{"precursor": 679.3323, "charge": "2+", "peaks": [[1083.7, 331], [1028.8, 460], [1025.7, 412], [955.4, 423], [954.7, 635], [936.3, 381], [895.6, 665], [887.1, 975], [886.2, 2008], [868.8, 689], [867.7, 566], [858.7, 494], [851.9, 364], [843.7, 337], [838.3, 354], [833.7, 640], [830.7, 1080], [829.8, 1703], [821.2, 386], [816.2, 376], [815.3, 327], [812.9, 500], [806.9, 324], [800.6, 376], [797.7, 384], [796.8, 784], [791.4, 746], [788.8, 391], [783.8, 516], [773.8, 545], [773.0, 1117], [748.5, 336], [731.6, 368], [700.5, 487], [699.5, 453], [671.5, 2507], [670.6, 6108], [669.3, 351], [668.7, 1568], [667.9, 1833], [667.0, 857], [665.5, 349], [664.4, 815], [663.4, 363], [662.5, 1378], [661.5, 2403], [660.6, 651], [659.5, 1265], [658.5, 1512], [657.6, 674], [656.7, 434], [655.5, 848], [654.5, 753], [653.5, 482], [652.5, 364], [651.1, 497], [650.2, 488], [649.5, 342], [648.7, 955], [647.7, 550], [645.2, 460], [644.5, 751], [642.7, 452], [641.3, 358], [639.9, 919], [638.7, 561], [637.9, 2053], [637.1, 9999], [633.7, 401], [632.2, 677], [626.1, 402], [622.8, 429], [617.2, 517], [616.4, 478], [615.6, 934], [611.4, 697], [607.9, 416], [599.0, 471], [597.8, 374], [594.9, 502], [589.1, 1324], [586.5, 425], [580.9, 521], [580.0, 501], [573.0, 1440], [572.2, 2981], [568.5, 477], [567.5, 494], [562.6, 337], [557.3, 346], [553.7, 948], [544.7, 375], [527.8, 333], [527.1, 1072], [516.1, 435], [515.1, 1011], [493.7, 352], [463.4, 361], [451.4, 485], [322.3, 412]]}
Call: DAYLVHPAHTAY
Confidence in the match: 30%
Alternative assignments: none in contention
Precursor neutral mass: 1356.650 Da
Assigned peaks: b4 = 463.4, y6-H2O = 641.3, prec-H2O++ = 670.6, b6 = 699.5

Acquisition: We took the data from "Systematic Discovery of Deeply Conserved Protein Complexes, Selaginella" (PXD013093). The sample analysed here came from Selaginella moellendorffii. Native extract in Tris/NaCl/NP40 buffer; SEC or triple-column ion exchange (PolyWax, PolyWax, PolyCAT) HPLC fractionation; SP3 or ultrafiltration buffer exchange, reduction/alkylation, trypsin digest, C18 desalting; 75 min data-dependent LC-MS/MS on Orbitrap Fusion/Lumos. Conditions of this sample: run type: fraction series; material: green tissue; extract: native protein extract, size exclusion chromatography; fraction: SEC fraction 26. Digested with trypsin. The mass spectrometer was Orbitrap Fusion Lumos. Low-resolution MS/MS; allow 0.5 m/z on fragment masses.